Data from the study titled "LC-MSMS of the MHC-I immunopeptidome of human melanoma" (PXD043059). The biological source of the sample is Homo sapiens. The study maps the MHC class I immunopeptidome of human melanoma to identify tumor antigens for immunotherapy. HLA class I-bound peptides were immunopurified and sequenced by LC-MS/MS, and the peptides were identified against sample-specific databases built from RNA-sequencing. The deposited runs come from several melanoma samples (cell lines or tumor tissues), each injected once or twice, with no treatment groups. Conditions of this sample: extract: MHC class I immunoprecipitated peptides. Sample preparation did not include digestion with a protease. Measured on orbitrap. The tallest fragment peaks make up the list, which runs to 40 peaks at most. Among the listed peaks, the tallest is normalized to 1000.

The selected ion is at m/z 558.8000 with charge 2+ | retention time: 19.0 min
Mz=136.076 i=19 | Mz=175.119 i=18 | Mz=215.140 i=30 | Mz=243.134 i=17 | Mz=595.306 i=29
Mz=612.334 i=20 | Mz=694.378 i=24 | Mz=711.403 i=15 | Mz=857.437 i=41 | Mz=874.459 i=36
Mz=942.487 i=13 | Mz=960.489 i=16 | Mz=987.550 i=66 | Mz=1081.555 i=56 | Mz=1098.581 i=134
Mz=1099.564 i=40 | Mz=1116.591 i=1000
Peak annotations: 175.12 -> y1, 612.33 -> y5, 711.40 -> y6, 874.46 -> y7, 987.55 -> y8, 243.13 -> b2, 942.49 -> b8, 595.31 -> y5-17, 694.38 -> y6-17, 857.44 -> y7-17, 215.14 -> a2, 1116.59 -> p, 136.08 -> immonium Y
Peptide call: EIYVHRSGR
How sure: 99%
Modifications: none
Mass error: +1.7 ppm
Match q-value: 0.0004
Neutral mass: 1115.585 Da
Order taken from the database: H5-G8